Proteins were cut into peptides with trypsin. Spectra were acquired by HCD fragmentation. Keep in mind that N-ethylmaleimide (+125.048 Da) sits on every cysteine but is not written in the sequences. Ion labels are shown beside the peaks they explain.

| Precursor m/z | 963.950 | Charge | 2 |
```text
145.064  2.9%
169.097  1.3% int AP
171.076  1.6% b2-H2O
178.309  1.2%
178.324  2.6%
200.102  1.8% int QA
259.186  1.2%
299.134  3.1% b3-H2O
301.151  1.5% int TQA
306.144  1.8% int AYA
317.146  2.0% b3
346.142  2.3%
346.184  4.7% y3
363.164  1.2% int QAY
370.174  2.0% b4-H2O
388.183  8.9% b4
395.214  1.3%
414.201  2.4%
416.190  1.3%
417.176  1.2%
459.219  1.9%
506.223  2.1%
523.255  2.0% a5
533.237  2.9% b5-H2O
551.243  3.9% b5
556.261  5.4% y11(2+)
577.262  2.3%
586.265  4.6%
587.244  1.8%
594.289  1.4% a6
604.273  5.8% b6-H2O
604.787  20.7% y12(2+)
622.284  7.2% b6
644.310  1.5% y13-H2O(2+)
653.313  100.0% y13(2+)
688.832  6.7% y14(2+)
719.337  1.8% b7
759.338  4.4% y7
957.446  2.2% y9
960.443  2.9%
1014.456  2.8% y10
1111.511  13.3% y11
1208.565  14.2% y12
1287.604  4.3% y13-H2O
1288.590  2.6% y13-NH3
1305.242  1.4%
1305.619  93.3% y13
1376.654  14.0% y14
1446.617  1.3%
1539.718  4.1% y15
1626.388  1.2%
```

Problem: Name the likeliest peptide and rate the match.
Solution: STQAYAPPPGPTPSNDGNR
Match confidence: secure, 99%

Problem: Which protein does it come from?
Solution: WW domain-containing protein (FGENESH: predicted gene_6.91, A0A0K3CEG5, Rhodotorula toruloides), residues 47 to 65.

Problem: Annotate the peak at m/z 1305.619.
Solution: Assignment for m/z 1305.619: y13, i.e. the last 13 residues (PPPGPTPSNDGNR), charge 1+.